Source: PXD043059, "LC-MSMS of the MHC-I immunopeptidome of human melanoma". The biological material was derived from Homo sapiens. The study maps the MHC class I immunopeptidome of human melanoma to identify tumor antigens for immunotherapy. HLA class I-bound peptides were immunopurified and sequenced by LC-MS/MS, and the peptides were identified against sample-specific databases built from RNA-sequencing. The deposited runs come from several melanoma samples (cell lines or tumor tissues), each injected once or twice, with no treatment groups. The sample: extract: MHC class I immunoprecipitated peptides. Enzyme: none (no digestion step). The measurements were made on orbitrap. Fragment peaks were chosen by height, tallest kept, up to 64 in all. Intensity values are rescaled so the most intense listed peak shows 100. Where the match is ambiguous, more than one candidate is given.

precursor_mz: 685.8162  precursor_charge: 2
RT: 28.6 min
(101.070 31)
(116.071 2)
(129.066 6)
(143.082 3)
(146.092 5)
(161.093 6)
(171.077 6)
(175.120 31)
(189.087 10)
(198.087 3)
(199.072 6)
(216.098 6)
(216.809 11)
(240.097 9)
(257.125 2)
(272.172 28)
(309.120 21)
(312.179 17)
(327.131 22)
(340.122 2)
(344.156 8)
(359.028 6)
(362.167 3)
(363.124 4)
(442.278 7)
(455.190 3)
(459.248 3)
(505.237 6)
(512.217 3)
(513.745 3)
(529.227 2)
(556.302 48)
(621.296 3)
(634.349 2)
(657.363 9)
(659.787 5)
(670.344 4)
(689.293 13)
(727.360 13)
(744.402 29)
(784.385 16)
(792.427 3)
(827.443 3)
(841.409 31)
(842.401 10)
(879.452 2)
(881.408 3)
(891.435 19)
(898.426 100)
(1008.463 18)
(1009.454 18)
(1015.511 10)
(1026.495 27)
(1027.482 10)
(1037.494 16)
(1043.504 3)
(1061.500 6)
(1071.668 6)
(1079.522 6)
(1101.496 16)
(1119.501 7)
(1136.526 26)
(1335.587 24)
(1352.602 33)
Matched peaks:
mz,ion
175.12,y1 +R
312.18,y2 +H
459.25,y3 +F
556.30,y4 +P
670.34,y5 +N
727.36,y6 +G
784.39,y7 +G
841.41,y8 +G
898.43,y9 +G
1026.50,y10 +Q
513.75,y10++
621.30,y12++ +SQ
881.41,y9-NH3
1009.45,y10-NH3
505.24,y10-NH3++
199.07,b2-H2O
327.13,b3-H2O
455.19,b4-H2O
512.22,b5-H2O
189.09,a2
198.09,internal-SQ-H2O
216.10,internal-SQ
257.13,internal-QQ
344.16,internal-SQQ
Ranked matches:
- ESQQGGGGNPFHR: 0.99
Modified residues: none
Molecular formula: C56H83N21O20
Calculated mass: 1369.6123 Da
Precursor error: +4.0 ppm
Bond coverage: 11 of 12
Neutral mass: 1369.618 Da
Order not shown by the fragments: S2-Q3